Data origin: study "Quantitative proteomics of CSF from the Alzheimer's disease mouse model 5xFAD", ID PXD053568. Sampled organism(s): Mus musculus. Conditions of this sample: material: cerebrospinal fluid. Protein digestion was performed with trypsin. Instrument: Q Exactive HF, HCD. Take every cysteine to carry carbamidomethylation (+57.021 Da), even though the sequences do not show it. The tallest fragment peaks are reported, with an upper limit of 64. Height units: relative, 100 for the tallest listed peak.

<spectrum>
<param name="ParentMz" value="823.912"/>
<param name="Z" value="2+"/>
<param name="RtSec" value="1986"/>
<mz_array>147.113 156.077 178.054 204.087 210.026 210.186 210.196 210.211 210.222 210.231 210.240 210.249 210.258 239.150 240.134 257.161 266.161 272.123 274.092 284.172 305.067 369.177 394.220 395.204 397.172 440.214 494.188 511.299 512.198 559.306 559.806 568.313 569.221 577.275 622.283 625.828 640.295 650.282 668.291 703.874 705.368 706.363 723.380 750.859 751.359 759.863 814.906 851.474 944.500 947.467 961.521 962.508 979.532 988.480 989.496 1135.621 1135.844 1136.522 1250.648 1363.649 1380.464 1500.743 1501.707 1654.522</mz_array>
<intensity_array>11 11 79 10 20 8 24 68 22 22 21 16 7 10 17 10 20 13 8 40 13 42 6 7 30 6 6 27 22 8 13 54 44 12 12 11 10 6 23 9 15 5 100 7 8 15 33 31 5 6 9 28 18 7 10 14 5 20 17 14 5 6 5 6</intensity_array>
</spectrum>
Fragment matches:
ion	m/z
y6	723.380
y10++	568.313
b6	569.221
a4	369.177
y2	284.172
precursor-H2O++	814.906
y7	851.474
b4	397.172
y8-NH3	962.508
y4	511.299
b7	668.291
b5	512.198
b11	1136.522
y2-H2O	266.161
y8	979.532
y11	1250.648
y6-H2O	705.368
b13	1363.649
y10	1135.621
y10-NH3++	559.806
int GVD	272.123
int PDVQH	577.275
y1	147.113
y11++	625.828
a7	640.295
int QK	257.161
y13++	703.874
y8-H2O	961.521
b14++ isotope	751.359
y10-H2O++	559.306
b14++	750.859
y3-NH3	395.204
int PDVQ	440.214
b5-H2O	494.188
y3-H2O	394.220
b7-H2O	650.282
Proposed peptide: [-17.0265]-QEGVDGVQKPDVQHK, probability 99%
Matched intensity: 62%; Bonds covered: 10 of 14; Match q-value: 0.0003; From protein: Alpha-1B-glycoprotein (A1bg, Q19LI2); Position in protein: 166-180; Taxon: Mus musculus